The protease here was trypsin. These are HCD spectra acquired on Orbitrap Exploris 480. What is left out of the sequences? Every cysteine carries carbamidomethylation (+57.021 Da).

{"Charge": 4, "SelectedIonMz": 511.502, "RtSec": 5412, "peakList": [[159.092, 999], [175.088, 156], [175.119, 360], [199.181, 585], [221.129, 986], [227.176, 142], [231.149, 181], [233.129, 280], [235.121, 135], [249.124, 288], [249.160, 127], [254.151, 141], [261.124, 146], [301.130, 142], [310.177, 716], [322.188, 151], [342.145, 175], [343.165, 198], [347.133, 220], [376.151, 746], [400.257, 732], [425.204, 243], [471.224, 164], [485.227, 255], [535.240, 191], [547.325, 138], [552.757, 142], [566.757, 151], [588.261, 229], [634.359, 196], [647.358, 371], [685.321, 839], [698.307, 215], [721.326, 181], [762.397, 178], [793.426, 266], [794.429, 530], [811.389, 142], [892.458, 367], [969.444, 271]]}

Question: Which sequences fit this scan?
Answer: TFWPHYHYLIPYDYK
Posterior probability: 0.99

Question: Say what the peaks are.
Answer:
310.177: y2 +YK
425.204: y3 +D
588.261: y4 +Y
685.321: y5 +P
343.165: y5(2+)
249.124: b2 +TF
969.444: b7
485.227: b7(2+)
566.757: b8(2+) +Y
221.129: a2
199.181: internal LI-CO
227.176: internal LI
233.129: internal PY-CO
235.121: internal PH
261.124: internal PY
301.130: internal HY
376.151: internal PYD
535.240: internal PHYH
698.307: internal PHYHY
811.389: internal PHYHYL
159.092: imm. W

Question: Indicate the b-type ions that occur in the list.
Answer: b2, b7 and b8.